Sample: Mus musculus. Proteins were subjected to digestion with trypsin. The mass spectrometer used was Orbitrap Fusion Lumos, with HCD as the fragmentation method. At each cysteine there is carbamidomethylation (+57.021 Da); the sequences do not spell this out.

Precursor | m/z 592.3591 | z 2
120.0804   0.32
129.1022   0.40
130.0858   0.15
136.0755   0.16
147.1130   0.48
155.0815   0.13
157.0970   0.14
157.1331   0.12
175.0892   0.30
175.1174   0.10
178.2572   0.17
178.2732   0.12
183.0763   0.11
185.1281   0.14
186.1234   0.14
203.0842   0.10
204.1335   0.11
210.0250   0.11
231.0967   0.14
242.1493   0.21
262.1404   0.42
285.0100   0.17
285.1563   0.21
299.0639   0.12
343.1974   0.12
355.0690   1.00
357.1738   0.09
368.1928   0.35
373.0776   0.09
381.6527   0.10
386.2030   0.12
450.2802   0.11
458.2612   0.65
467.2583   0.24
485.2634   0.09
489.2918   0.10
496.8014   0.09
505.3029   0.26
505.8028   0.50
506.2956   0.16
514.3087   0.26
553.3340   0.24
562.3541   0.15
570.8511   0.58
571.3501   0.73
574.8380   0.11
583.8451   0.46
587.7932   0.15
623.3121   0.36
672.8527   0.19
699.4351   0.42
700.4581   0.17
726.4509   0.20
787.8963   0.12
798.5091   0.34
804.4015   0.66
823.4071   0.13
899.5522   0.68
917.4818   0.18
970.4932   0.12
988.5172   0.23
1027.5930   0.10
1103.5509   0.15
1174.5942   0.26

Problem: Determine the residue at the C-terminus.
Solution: Residue: lysine (K).

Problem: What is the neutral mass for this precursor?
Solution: The value is 1182.704 Da, the product of (m/z − 1.00728) and 2.

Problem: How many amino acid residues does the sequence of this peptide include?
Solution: The peptide has 10 residues.

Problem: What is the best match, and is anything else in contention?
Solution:
1. [+43.0058]-LQTVKLPVDK (0.90)

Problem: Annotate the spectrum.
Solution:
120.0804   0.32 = unknown
129.1022   0.40 = a1+
130.0858   0.15 = y1-NH3+
136.0755   0.16 = unknown
147.1130   0.48 = y1+
155.0815   0.13 = unknown
157.0970   0.14 = b1+
157.1331   0.12 = unknown
175.0892   0.30 = unknown
175.1174   0.10 = unknown
178.2572   0.17 = unknown
178.2732   0.12 = unknown
183.0763   0.11 = unknown
185.1281   0.14 = unknown
186.1234   0.14 = unknown
203.0842   0.10 = unknown
204.1335   0.11 = unknown
210.0250   0.11 = unknown
231.0967   0.14 = unknown
242.1493   0.21 = unknown
262.1404   0.42 = y2+
285.0100   0.17 = unknown
285.1563   0.21 = b2+
299.0639   0.12 = unknown
343.1974   0.12 = y3-H2O+
355.0690   1.00 = unknown
357.1738   0.09 = unknown
368.1928   0.35 = b3-H2O+
373.0776   0.09 = unknown
381.6527   0.10 = unknown
386.2030   0.12 = b3+
450.2802   0.11 = y8++
458.2612   0.65 = y4+
467.2583   0.24 = b4-H2O+
485.2634   0.09 = b4+
489.2918   0.10 = unknown
496.8014   0.09 = unknown
505.3029   0.26 = y9-H2O++
505.8028   0.50 = y9-NH3++
506.2956   0.16 = unknown
514.3087   0.26 = y9++
553.3340   0.24 = y5-H2O+
562.3541   0.15 = unknown
570.8511   0.58 = unknown
571.3501   0.73 = y5+
574.8380   0.11 = unknown
583.8451   0.46 = precursor-NH3++
587.7932   0.15 = unknown
623.3121   0.36 = unknown
672.8527   0.19 = unknown
699.4351   0.42 = y6+
700.4581   0.17 = unknown
726.4509   0.20 = b6+
787.8963   0.12 = unknown
798.5091   0.34 = y7+
804.4015   0.66 = unknown
823.4071   0.13 = unknown
899.5522   0.68 = y8+
917.4818   0.18 = unknown
970.4932   0.12 = unknown
988.5172   0.23 = unknown
1027.5930   0.10 = unknown
1103.5509   0.15 = unknown
1174.5942   0.26 = unknown